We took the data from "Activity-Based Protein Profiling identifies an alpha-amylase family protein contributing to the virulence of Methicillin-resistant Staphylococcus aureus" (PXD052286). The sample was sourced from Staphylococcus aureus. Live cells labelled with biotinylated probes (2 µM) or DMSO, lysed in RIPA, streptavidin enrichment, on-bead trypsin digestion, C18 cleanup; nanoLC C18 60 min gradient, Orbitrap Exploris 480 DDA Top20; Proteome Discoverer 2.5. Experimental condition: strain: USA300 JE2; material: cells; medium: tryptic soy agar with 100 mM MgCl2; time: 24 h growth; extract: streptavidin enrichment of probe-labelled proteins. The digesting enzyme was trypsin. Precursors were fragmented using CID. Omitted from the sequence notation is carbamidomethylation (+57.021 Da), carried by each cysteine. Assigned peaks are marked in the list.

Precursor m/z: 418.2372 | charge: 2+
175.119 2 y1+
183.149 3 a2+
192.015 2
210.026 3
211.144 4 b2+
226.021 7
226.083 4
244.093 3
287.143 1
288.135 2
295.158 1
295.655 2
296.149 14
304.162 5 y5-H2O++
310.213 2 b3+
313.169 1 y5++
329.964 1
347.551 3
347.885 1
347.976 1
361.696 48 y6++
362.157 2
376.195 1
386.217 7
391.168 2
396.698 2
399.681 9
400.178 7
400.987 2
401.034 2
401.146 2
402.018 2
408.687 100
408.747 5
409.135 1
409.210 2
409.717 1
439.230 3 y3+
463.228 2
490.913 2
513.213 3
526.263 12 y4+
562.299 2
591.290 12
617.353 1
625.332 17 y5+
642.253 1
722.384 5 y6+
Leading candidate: LPVSTYR - near certain
Formula: C38H62N10O11; Mass error: -0.1 ppm; Matched intensity: 32%; Backbone bonds with an ion: 5 of 6; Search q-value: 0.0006; Measured neutral mass: 834.460 Da; Order not fixed by the main ion series: T5-Y6